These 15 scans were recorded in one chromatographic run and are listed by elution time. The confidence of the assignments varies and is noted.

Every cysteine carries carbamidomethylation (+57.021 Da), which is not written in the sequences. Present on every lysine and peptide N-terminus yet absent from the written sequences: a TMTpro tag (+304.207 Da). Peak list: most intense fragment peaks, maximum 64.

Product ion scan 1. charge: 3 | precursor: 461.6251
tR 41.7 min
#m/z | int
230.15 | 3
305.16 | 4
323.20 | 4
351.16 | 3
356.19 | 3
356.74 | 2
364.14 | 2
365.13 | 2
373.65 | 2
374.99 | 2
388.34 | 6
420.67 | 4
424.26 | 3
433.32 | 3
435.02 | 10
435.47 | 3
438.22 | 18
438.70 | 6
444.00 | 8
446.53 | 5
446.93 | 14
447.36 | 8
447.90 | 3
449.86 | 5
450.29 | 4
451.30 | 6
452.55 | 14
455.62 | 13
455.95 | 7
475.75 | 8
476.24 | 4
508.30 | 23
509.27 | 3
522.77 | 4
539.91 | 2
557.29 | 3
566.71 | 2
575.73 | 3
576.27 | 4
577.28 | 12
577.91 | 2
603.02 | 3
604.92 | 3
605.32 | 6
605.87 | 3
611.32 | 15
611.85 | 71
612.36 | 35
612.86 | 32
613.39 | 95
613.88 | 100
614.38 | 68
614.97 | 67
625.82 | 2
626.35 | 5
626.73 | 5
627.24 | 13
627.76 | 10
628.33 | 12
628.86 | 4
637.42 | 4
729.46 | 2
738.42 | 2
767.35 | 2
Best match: RIATEGK
Estimated confidence: 55%
Not ruled out: none in contention
Ion assignments: 451.30 = y1; 508.30 = y2; 637.42 = y3; 738.42 = y4; 438.22 = b5²⁺; 455.62 = precursor-H2O³⁺; 509.27 = y2 isotope

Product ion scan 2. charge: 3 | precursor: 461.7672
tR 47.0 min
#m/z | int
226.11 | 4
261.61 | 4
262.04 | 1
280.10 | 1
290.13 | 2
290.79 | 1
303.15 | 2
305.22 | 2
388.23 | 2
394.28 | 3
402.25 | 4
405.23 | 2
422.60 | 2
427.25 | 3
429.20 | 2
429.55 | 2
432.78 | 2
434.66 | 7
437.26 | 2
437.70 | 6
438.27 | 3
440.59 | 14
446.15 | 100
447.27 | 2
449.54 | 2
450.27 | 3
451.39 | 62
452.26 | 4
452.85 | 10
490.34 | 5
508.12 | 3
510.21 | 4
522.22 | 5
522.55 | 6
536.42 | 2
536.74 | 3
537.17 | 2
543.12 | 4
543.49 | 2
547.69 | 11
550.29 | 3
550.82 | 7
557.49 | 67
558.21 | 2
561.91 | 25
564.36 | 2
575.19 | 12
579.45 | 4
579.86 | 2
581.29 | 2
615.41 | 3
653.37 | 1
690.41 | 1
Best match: none found

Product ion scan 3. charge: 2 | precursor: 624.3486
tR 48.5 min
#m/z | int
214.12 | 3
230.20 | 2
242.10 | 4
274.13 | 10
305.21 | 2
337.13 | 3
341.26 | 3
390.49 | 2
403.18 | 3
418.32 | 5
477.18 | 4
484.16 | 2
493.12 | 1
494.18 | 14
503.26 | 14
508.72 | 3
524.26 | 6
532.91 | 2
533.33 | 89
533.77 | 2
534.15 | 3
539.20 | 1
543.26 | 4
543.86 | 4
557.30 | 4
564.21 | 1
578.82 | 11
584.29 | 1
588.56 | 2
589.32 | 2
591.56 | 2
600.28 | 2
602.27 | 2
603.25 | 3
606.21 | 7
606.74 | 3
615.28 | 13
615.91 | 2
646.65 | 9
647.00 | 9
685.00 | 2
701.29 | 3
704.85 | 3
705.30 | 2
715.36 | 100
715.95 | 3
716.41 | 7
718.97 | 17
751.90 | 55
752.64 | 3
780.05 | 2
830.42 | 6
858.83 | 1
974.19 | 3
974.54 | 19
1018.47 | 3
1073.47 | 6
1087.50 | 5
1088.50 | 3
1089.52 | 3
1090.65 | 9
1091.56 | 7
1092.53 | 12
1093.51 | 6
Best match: IDPASGEVR
Estimated confidence: 90%
Not ruled out: none in contention
Elemental formula: C47[13C]7H91N13[15N]2O18 | Bond coverage: 6 of 8 | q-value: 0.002 | From protein: Gluconolactonase (KY5_7883c, A0A291QMF2) | Order not fixed by the main ion series: P3-A4, S5-G6
Ion assignments: 274.13 = y2; 403.18 = y3; 715.36 = y7; 830.42 = y8; 418.32 = b1; 533.33 = b2; 701.29 = b4; 974.54 = b7; 1073.47 = b8; 600.28 = y6-H2O; 615.28 = precursor-H2O²⁺

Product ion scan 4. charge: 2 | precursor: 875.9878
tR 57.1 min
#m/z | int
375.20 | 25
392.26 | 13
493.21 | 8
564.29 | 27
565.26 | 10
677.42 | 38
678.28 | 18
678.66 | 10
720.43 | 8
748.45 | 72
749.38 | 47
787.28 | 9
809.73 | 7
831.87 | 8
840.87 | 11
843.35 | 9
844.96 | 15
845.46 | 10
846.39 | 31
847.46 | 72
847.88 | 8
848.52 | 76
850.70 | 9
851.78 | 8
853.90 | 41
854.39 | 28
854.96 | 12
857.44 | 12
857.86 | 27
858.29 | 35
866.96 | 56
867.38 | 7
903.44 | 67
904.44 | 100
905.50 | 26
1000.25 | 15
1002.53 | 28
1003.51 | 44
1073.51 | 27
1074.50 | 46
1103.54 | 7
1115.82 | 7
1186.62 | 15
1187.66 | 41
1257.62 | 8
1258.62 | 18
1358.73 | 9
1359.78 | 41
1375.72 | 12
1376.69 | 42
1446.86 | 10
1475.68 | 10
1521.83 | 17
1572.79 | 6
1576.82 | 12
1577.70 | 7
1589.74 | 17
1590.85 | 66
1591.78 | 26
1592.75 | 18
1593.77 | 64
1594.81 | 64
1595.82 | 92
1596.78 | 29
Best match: no confident match

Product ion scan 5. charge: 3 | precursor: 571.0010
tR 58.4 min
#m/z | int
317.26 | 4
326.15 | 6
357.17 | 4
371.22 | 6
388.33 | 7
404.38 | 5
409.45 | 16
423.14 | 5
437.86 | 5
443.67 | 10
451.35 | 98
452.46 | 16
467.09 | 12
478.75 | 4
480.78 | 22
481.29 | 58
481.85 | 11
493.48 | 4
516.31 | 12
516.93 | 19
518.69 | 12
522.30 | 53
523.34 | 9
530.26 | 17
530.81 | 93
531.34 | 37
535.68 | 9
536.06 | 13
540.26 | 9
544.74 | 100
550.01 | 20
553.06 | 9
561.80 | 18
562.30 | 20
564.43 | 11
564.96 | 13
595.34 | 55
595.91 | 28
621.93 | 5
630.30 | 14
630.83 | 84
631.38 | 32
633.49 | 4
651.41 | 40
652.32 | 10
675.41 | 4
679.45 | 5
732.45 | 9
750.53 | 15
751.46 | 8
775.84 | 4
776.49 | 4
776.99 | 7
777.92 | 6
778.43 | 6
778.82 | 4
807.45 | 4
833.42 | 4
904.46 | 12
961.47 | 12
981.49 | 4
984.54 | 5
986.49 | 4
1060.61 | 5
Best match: SMIDPIVAEK
Estimated confidence: 50%
Not ruled out: none in contention
Ion assignments: 451.35 = y1; 651.41 = y3; 750.53 = y4; 480.78 = y6²⁺; 595.34 = y8²⁺; 961.47 = b6; 1060.61 = b7; 530.81 = b7²⁺; 630.83 = b9²⁺; 562.30 = y2-H2O; 633.49 = y3-H2O; 732.45 = y4-H2O; 621.93 = b9-H2O²⁺; 452.46 = y1 isotope; 652.32 = y3 isotope

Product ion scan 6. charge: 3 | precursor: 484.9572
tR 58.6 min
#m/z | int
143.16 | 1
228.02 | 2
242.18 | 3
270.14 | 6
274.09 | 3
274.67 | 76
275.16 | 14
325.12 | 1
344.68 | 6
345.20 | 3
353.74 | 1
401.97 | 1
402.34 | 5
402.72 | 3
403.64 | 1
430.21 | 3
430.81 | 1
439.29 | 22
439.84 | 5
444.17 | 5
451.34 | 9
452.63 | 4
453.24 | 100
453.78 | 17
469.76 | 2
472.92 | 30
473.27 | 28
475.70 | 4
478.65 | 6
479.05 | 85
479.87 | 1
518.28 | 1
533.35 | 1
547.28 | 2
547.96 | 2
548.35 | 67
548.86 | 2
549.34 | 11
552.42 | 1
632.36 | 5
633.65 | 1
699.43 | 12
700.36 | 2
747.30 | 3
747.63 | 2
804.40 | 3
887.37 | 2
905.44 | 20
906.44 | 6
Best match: not identified

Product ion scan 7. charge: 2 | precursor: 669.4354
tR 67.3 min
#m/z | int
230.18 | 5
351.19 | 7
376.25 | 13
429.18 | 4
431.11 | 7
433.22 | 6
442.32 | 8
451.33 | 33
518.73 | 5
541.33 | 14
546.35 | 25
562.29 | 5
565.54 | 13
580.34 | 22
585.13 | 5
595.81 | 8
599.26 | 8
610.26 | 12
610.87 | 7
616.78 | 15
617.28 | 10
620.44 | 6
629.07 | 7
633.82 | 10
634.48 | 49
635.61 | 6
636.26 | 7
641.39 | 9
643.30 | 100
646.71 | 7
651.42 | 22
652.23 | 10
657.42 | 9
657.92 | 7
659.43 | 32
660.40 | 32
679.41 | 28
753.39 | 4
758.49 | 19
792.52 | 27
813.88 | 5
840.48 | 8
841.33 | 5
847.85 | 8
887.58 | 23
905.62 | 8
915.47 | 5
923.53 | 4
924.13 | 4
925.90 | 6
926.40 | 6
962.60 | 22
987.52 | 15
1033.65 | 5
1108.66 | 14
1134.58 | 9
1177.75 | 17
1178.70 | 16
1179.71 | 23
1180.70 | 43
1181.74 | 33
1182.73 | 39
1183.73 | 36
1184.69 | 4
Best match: AVIAVEK
Estimated confidence: 40%
Not ruled out: none in contention
Ion assignments: 451.33 = y1; 580.34 = y2; 679.41 = y3; 962.60 = y6; 376.25 = b1; 659.43 = b4; 758.49 = b5; 887.58 = b6; 433.22 = y1-H2O; 562.29 = y2-H2O; 641.39 = b4-H2O; 660.40 = precursor-H2O²⁺

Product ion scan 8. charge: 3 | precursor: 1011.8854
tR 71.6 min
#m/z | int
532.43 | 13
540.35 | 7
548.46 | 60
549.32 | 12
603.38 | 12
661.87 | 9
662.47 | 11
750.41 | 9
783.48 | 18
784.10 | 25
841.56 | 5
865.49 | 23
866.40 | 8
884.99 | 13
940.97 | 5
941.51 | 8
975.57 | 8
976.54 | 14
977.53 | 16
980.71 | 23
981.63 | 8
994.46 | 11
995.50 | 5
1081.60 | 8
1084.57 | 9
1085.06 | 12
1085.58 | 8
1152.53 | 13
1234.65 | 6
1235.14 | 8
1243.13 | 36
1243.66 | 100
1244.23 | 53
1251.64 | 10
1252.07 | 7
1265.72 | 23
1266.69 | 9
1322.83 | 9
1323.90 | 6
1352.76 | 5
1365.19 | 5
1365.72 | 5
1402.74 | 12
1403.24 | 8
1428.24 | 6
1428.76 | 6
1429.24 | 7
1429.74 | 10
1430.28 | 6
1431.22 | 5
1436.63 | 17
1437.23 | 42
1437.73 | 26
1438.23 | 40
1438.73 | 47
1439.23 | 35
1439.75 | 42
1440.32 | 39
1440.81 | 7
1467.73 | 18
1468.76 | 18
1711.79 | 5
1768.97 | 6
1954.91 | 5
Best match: no peptide assigned

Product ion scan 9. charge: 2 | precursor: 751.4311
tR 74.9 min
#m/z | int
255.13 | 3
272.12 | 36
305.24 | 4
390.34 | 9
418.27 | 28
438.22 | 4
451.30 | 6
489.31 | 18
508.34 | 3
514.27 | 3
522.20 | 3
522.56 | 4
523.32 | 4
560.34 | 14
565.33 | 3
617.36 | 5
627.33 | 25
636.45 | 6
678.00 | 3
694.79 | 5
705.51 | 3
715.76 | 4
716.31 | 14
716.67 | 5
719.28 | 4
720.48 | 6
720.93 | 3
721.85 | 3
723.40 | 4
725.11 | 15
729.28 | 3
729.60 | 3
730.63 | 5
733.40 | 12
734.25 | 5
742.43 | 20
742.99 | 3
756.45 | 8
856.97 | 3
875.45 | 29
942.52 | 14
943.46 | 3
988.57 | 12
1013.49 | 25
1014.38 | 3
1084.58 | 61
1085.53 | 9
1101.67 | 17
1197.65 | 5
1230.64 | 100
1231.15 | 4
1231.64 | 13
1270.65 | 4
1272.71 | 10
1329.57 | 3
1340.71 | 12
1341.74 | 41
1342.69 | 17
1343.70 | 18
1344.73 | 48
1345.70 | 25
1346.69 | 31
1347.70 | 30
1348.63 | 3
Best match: not identified

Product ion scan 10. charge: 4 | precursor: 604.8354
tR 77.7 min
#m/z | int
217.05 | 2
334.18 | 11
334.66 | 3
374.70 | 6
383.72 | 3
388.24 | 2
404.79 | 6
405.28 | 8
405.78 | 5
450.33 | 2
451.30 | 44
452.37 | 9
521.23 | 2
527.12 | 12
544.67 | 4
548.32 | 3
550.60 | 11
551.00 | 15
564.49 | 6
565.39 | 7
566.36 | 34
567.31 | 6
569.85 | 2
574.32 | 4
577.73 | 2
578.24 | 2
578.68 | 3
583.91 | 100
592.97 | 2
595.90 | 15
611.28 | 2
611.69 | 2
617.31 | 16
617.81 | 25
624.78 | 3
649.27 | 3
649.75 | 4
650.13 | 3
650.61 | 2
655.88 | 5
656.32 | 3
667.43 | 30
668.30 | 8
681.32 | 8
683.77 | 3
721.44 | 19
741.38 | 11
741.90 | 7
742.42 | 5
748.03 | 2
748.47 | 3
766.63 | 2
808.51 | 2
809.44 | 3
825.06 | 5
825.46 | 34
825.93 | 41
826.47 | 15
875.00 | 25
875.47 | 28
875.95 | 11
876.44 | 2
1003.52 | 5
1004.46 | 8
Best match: no peptide assigned

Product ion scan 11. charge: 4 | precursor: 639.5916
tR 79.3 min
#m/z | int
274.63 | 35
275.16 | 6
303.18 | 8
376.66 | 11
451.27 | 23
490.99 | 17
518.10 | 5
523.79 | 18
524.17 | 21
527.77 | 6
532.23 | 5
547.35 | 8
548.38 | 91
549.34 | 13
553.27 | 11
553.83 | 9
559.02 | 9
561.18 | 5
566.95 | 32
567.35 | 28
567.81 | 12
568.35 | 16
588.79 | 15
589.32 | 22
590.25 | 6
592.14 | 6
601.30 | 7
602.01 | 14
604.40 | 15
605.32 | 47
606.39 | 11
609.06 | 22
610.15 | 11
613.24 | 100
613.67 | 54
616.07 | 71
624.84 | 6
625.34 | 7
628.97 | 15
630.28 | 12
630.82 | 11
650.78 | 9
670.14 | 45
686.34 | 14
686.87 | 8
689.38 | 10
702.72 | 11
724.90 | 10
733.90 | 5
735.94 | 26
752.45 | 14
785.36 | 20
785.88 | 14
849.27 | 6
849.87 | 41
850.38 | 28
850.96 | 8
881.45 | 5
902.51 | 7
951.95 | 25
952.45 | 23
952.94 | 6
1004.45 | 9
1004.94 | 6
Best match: no reliable match

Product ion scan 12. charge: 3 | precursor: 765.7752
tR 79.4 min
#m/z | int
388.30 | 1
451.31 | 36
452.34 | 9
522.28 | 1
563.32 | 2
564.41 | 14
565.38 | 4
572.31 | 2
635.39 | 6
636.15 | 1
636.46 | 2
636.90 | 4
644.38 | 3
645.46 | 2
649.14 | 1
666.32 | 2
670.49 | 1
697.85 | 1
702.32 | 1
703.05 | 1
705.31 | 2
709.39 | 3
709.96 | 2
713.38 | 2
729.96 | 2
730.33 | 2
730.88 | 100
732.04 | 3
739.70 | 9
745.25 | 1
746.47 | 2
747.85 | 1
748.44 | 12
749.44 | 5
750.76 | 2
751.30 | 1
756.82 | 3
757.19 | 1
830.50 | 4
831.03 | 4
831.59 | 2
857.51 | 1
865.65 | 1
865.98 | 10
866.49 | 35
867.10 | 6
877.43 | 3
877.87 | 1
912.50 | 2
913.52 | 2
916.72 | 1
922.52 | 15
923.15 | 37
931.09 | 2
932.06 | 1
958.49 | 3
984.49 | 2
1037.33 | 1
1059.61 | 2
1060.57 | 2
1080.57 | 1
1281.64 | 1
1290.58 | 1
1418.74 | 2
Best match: unassigned

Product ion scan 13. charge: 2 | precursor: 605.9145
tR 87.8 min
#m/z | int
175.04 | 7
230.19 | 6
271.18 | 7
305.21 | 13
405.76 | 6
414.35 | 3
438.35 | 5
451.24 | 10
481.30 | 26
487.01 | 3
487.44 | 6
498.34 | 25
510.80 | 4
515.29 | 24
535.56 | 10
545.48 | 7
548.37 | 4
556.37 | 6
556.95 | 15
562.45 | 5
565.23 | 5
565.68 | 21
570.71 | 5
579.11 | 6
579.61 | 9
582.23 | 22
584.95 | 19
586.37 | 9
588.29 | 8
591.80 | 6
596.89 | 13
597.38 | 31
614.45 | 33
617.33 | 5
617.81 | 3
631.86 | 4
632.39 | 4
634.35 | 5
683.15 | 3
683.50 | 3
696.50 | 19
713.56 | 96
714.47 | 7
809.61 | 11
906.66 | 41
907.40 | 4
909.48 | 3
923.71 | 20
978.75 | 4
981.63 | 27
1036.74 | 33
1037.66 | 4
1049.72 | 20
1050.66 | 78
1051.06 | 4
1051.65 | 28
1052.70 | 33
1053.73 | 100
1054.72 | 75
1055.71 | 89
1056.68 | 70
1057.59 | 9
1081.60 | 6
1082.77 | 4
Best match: unknown

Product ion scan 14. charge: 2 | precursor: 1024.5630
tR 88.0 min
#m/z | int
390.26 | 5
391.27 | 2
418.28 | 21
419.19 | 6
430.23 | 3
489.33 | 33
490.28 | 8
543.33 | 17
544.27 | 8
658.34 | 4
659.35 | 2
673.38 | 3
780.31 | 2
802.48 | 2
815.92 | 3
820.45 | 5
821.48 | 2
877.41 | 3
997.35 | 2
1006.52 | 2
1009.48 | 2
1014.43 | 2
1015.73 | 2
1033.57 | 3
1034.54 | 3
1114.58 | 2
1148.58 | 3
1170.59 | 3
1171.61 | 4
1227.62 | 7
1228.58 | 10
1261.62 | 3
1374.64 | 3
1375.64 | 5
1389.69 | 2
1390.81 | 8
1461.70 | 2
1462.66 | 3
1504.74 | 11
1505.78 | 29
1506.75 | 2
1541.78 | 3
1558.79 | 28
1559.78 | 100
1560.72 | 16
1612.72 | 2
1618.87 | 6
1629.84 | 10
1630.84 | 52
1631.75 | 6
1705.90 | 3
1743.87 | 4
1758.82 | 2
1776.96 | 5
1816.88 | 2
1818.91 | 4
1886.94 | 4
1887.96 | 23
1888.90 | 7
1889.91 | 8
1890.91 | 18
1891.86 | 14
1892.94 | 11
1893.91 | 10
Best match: no confident match

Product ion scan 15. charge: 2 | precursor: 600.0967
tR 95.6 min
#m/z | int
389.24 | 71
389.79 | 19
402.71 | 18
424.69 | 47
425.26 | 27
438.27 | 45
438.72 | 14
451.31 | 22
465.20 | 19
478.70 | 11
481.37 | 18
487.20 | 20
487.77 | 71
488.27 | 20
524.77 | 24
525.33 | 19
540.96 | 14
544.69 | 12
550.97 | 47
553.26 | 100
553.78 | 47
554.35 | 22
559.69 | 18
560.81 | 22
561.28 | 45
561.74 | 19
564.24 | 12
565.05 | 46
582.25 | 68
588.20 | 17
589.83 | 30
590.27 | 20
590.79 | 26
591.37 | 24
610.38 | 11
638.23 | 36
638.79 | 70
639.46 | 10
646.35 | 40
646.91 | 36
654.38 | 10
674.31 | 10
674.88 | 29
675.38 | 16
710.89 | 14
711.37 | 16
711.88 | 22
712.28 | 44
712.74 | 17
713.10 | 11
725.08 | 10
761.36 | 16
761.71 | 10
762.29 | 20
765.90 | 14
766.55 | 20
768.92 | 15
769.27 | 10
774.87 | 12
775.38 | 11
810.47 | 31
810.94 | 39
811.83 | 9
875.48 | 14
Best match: none found

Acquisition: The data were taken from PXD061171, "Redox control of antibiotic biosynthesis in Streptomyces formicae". Species: Streptomyces formicae. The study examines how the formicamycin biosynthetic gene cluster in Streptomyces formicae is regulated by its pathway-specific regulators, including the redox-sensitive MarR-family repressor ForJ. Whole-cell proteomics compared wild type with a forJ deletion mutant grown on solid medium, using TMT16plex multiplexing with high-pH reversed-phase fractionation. Sample conditions: material: whole-cell biomass; medium: SFM agar; time: 5 days growth. Enzyme: trypsin. Note that the data were acquired on Orbitrap Eclipse with CID fragmentation. Low-resolution MS/MS; allow 0.5 m/z on fragment masses.